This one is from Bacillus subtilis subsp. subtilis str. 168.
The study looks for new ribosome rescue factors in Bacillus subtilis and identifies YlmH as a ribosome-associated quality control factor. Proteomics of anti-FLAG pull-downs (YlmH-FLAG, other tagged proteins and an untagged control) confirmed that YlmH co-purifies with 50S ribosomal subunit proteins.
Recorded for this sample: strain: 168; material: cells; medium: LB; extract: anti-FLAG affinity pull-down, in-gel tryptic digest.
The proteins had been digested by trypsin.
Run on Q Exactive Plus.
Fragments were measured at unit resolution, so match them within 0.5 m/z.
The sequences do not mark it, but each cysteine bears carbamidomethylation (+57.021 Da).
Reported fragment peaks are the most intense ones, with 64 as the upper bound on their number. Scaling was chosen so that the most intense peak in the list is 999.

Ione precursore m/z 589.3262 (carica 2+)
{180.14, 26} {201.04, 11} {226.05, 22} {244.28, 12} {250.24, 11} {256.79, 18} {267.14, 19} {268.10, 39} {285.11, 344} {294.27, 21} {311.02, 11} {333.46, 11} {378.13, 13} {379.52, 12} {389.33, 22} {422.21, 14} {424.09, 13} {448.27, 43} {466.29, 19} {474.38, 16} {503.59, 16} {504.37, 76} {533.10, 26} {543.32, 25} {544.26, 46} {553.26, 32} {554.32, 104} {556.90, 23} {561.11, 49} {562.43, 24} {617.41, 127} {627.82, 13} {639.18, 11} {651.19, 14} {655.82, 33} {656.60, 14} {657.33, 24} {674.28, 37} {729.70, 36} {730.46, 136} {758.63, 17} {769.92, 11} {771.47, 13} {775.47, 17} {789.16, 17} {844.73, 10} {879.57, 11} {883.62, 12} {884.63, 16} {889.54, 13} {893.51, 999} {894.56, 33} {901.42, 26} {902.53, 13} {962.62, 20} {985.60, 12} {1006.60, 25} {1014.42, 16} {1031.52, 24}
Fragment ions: 389.33 y3 +NQK, 617.41 y5 +NN, 730.46 y6 +I, 893.51 y7 +Y, 285.11 b2 +KR, 448.27 b3 +Y, 1031.52 b8, 268.10 b2-NH3, 543.32 b4-H2O, 544.26 b4-NH3, 657.33 b5-H2O, 894.56 y7 M+1
Top candidate: KRYINNNQK (very high)
Modified residues: none | Bonds covered: 5 of 8 | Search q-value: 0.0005 | From protein: Lanthionine synthetase B-like protein (subB, R9R8I9) | Protein positions: 323-331 | Species: Bacillus subtilis